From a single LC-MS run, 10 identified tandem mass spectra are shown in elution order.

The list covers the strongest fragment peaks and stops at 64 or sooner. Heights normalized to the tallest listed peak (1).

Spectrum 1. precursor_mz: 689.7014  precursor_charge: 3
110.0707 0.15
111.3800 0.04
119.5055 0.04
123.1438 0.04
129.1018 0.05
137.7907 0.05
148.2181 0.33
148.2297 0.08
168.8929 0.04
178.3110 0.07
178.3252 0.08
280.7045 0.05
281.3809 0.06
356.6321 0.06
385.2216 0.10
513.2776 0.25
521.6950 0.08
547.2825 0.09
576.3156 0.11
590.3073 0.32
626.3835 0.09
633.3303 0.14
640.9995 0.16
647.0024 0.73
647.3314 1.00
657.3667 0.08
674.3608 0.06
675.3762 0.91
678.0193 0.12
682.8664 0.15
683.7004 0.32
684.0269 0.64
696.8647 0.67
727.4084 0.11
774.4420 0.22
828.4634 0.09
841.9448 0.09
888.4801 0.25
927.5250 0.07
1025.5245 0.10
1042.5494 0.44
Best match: RLDGTLATVDHNVPTSSRK
Est. probability: 90%
Modifications: none
Ion assignments: 647.3314 b_12^2; 675.3762 y_6; 696.8647 b_13^2; 684.0269 prec-NH3^3; 1042.5494 b_10; 683.7004 prec-H2O^3; 590.3073 b_11^2; 888.4801 y_8; 513.2776 y_9^2; 774.4420 y_7; 110.0707 imm. H; 727.4084 b_7; 1025.5245 b_10-NH3; 385.2216 b_3; 828.4634 b_8; 841.9448 y_16^2; 657.3667 y_6-H2O; 927.5250 b_9; 129.1018 y_1-H2O

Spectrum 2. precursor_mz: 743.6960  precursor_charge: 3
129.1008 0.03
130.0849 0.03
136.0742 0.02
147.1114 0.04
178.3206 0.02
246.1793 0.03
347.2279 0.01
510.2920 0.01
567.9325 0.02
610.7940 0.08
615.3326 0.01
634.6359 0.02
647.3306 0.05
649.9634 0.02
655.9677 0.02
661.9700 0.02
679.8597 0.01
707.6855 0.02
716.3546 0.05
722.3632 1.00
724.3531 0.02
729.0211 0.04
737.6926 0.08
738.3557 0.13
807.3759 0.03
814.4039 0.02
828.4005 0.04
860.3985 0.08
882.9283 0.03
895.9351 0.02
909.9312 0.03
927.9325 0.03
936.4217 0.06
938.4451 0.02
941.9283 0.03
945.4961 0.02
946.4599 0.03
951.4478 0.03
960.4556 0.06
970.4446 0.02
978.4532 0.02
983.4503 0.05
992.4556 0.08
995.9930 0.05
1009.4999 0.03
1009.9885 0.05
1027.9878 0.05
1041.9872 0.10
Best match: RGMVFSEEQRPGTPM[Oxidation]YTVK
Est. probability: 90%
Modifications: oxidation on M15
Ion assignments: 722.3632 prec-CH4SO^3; 738.3557 b_13^2; 1041.9872 b_18^2; 992.4556 b_17^2; 737.6926 prec-H2O^3; 860.3985 b_15^2; 610.7940 b_10^2; 936.4217 b_8; 983.4503 b_17-H2O^2; 647.3306 y_11^2; 1027.9878 y_18-H2O^2; 147.1114 y_1; 941.9283 b_16^2; 130.0849 y_1-NH3; 246.1793 y_2; 807.3759 b_7; 129.1008 y_1-H2O; 1009.4999 y_9; 136.0742 imm. Y; 945.4961 y_9-CH4SO; 615.3326 y_11-CH4SO^2; 510.2920 y_4; 347.2279 y_3

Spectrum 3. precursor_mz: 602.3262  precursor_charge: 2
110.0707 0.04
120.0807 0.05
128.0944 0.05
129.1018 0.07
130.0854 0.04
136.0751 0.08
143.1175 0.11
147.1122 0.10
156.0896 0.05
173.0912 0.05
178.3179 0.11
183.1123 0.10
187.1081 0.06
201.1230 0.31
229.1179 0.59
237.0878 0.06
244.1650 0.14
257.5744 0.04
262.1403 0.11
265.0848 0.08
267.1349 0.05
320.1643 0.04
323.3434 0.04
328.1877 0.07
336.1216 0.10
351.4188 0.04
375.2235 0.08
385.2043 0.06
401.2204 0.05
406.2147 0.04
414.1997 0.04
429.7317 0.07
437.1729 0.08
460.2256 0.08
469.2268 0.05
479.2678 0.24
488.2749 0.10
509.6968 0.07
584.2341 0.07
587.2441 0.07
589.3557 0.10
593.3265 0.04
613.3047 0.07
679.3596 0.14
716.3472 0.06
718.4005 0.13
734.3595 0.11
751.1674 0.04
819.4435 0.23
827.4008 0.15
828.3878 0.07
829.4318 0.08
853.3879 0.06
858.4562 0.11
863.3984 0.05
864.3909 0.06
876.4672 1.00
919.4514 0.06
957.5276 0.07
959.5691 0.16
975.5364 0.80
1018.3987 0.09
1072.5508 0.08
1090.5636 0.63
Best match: IDVGTETLIDK
Est. probability: 99%
Modifications: none
Ion assignments: 876.4672 y_8; 975.5364 y_9; 1090.5636 y_10; 229.1179 b_2; 201.1230 a_2; 479.2678 y_9-H2O^2; 819.4435 y_7; 718.4005 y_6; 262.1403 y_2; 858.4562 y_8-H2O; 147.1122 y_1; 488.2749 y_9^2; 589.3557 y_5; 829.4318 b_8; 375.2235 y_3; 1072.5508 y_10-H2O; 429.7317 y_8-H2O^2; 328.1877 b_3; 129.1018 y_1-H2O; 957.5276 y_9-H2O; 385.2043 b_4; 716.3472 b_7; 401.2204 y_7-H2O^2; 593.3265 prec-H2O^2; 130.0854 y_1-NH3

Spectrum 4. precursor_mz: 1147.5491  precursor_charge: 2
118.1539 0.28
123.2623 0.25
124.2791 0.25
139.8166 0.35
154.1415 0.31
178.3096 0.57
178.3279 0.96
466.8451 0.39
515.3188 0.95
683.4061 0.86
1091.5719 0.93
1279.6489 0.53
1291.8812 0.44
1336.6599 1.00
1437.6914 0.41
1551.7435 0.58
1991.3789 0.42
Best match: IGEGDTGLNTGGMGTYSPAPVATK
Est. probability: 90%
Modifications: none
Ion assignments: 1336.6599 y_14; 515.3188 y_5; 1091.5719 y_11; 683.4061 y_7; 1551.7435 y_16; 1279.6489 y_13; 1437.6914 y_15

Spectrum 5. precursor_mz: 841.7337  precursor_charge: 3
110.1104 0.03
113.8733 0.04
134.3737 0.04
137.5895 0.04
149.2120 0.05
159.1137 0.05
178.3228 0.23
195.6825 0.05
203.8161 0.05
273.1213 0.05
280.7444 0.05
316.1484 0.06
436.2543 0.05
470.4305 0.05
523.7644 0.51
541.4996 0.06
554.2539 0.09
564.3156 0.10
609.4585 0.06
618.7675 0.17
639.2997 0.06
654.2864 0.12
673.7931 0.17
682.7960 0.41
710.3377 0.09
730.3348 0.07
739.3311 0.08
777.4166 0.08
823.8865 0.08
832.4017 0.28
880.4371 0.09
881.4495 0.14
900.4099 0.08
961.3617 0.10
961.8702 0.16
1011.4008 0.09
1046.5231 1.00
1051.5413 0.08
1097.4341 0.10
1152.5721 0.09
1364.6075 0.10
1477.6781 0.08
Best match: SVEM[Oxidation]HHEQLEAGLPGDNVGFNVK
Est. probability: 90%
Modifications: oxidation on M4
Ion assignments: 1046.5231 y_10; 523.7644 y_10^2; 682.7960 b_12^2; 673.7931 b_12-H2O^2; 618.7675 b_10^2; 654.2864 b_11^2; 564.3156 y_5; 1364.6075 b_12; 554.2539 b_9^2; 777.4166 y_7; 739.3311 b_13^2; 1477.6781 b_13; 730.3348 b_13-H2O^2; 316.1484 b_3; 159.1137 a_2

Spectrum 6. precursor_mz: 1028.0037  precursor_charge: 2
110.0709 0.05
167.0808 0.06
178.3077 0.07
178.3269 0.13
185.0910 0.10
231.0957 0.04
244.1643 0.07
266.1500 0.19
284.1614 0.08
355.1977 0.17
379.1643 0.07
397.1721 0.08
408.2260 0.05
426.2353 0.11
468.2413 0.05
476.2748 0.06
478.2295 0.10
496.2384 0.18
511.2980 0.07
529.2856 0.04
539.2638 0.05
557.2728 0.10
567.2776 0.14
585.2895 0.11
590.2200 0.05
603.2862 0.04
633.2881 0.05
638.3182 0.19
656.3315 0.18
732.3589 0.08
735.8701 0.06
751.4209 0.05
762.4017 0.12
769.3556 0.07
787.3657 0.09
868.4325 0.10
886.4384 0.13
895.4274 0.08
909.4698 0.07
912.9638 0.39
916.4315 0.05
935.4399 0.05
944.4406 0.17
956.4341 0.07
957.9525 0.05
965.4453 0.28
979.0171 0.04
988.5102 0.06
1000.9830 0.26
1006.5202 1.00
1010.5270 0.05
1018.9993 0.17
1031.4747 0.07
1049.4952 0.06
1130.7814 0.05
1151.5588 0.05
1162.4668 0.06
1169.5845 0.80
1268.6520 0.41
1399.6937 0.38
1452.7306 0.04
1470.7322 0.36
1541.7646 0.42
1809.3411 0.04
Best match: ETPSVAAMVYPFGGHHVQK
Est. probability: 99%
Modifications: none
Ion assignments: 1006.5202 y_9; 1169.5845 y_10; 1541.7646 y_14; 1268.6520 y_11; 912.9638 y_17^2; 1399.6937 y_12; 1470.7322 y_13; 638.3182 b_7-H2O; 266.1500 int(PSV-H2O); 496.2384 b_5-H2O; 656.3315 b_7; 1018.9993 prec-H2O^2; 355.1977 int(PSVA); 567.2776 b_6-H2O; 886.4384 b_9; 762.4017 y_7; 426.2353 int(PSVAA); 585.2895 b_6; 557.2728 int(PSVAAM); 185.0910 int(PS); 787.3657 b_8; 284.1614 int(PSV); 397.1721 b_4-H2O; 769.3556 b_8-H2O; 909.4698 y_8; 511.2980 y_4; 735.8701 y_13^2; 1049.4952 b_10; 167.0808 int(PS-H2O); 110.0709 imm. H; 633.2881 int(PFGGHH); 231.0957 b_2

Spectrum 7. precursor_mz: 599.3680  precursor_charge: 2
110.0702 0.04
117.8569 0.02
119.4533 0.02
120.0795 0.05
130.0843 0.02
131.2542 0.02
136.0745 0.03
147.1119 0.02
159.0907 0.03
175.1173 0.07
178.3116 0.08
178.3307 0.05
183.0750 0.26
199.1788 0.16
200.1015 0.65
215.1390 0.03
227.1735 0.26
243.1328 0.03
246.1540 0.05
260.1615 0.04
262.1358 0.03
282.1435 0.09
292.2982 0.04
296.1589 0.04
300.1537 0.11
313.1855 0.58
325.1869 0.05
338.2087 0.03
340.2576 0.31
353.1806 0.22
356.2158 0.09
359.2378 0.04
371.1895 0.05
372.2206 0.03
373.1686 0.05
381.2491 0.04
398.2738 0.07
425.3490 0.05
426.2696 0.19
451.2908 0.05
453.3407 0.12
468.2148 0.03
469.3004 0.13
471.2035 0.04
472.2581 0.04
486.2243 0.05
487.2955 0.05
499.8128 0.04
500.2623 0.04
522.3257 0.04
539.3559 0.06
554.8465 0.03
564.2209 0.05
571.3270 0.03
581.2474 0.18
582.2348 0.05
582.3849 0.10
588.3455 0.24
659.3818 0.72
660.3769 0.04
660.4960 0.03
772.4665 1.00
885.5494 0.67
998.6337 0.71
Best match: AQLLLATQLAR
Est. probability: 99%
Modifications: none; Source protein: T-complex protein 1 subunit epsilon (FGENESH: predicted gene_17.4, A0A0K3CS15)
Ion assignments: 772.4665 y_7; 659.3818 y_6; 998.6337 y_9; 885.5494 y_8; 200.1015 b_2; 313.1855 b_3; 340.2576 int(LLL); 183.0750 b_2-NH3; 227.1735 int(LL); 588.3455 y_5; 426.2696 b_4; 199.1788 int(LL-CO); 175.1173 y_1; 398.2738 a_4; 539.3559 b_5; 487.2955 y_4; 246.1540 y_2; 296.1589 b_3-NH3; 522.3257 b_5-NH3; 499.8128 y_9^2; 359.2378 y_3; 571.3270 y_5-NH3; 554.8465 y_10-H2O^2

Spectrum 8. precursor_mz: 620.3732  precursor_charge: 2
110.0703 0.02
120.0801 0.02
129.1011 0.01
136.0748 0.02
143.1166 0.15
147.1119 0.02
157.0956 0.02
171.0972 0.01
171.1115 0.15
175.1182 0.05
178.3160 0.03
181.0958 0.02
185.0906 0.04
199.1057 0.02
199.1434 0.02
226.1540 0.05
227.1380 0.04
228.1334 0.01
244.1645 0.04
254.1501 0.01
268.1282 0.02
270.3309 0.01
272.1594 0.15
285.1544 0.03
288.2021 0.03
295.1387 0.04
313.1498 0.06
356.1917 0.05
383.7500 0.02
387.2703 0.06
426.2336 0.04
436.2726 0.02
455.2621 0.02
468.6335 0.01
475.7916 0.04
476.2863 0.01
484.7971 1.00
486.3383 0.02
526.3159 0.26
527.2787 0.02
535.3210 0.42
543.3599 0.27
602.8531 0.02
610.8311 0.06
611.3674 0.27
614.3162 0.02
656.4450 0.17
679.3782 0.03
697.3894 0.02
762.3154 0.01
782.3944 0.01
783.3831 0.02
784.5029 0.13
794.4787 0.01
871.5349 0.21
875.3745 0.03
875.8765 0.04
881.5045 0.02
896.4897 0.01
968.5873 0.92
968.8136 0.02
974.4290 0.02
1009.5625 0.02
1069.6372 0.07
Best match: GLTPSQIGVVLR
Est. probability: 99%
Modifications: none
Ion assignments: 484.7971 y_9^2; 968.5873 y_9; 535.3210 y_10^2; 543.3599 y_5; 611.3674 prec-H2O^2; 526.3159 y_10-H2O^2; 871.5349 y_8; 656.4450 y_6; 272.1594 b_3; 171.1115 b_2; 143.1166 a_2; 784.5029 y_7; 1069.6372 y_10; 387.2703 y_3; 313.1498 int(PSQ); 175.1182 y_1; 475.7916 y_9-H2O^2; 185.0906 int(PS); 426.2336 int(PSQI); 244.1645 a_3; 295.1387 int(PSQ-H2O); 288.2021 y_2; 679.3782 b_7-H2O; 157.0956 int(GV); 181.0958 int(TP-H2O); 436.2726 y_8^2; 199.1434 int(VV); 199.1057 int(TP); 697.3894 b_7; 486.3383 y_4; 254.1501 b_3-H2O; 476.2863 y_9-NH3^2; 129.1011 int(GV-CO)

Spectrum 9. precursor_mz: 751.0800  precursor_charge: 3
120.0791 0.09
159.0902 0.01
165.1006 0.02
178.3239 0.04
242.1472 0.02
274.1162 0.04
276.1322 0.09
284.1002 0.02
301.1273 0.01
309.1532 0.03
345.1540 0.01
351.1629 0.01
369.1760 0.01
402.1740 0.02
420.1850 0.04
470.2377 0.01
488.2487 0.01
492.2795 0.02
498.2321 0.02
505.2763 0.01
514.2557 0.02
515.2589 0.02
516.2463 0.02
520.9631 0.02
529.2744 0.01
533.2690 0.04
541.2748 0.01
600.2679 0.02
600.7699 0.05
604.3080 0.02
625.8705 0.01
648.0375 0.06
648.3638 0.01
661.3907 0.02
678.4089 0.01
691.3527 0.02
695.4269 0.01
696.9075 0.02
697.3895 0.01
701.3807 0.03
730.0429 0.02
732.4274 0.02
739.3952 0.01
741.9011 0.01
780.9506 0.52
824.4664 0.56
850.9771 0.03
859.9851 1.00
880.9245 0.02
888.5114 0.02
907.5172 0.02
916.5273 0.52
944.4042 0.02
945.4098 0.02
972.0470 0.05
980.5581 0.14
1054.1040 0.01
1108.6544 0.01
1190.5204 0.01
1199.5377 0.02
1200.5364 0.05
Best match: GSFQLASPAAAAAGASVVPAVRPR
Est. probability: 99%
Modifications: none
Ion assignments: 859.9851 y_19^2; 824.4664 y_18^2; 780.9506 y_17^2; 916.5273 y_20^2; 980.5581 y_21^2; 120.0791 imm. F; 276.1322 int(FQ); 972.0470 y_21-NH3^2; 533.2690 b_5; 274.1162 b_3-H2O; 420.1850 b_4; 850.9771 y_19-H2O^2; 907.5172 y_20-H2O^2; 732.4274 y_16^2; 402.1740 b_4-H2O; 604.3080 b_6; 661.3907 y_14^2; 515.2589 b_5-H2O; 696.9075 y_15^2; 242.1472 int(QL); 516.2463 b_5-NH3; 695.4269 y_6; 505.2763 a_5; 625.8705 y_13^2; 678.4089 y_6-NH3; 1108.6544 y_11; 1054.1040 y_22^2

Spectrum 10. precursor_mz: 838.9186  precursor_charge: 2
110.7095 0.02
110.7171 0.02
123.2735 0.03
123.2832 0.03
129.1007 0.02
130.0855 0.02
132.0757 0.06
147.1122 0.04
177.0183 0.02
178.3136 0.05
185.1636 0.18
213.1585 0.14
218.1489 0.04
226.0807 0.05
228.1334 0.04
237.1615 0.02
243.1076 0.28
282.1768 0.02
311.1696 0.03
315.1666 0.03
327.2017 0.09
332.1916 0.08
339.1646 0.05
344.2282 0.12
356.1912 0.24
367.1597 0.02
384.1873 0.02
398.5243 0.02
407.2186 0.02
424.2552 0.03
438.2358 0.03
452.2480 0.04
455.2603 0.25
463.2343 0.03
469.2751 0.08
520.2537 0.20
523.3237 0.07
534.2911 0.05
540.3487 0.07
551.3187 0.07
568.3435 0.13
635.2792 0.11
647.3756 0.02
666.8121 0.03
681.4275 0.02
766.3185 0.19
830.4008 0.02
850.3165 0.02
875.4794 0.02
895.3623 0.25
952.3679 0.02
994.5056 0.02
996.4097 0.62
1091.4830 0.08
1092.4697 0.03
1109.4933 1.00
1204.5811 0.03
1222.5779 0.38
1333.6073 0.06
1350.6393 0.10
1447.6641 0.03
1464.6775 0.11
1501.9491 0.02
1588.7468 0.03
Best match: VLNQILTEMDGMNAK
Est. probability: 99%
Modifications: none
Ion assignments: 1109.4933 y_10; 996.4097 y_9; 1222.5779 y_11; 243.1076 int(NQ); 895.3623 y_8; 455.2603 b_4; 356.1912 int(LNQ); 520.2537 y_5; 766.3185 y_7; 185.1636 a_2; 213.1585 b_2; 568.3435 b_5; 635.2792 y_6; 1464.6775 y_13; 1350.6393 y_12; 327.2017 b_3; 332.1916 y_3; 469.2751 int(LNQI); 1091.4830 y_10-H2O; 551.3187 b_5-NH3; 540.3487 a_5; 1333.6073 y_12-NH3; 228.1334 int(LN); 218.1489 y_2; 147.1122 y_1; 1092.4697 y_10-NH3; 666.8121 y_12-H2O^2; 463.2343 y_4; 315.1666 y_3-NH3; 1447.6641 y_13-NH3; 438.2358 b_4-NH3; 681.4275 b_6; 130.0855 y_1-NH3; 830.4008 prec-NH3^2; 129.1007 y_1-H2O

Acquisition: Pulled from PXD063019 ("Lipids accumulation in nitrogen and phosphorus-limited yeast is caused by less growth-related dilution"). The study's record names Yarrowia lipolytica and Rhodotorula toruloides. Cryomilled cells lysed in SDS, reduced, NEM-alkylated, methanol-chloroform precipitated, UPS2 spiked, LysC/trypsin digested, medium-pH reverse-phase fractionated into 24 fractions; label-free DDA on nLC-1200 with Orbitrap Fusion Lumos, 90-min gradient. Recorded for this sample: strain: IFO0880; material: cells; method: label-free data-dependent acquisition, Orbitrap Fusion Lumos. The peptides result from digestion with trypsin. Dissociation method: HCD.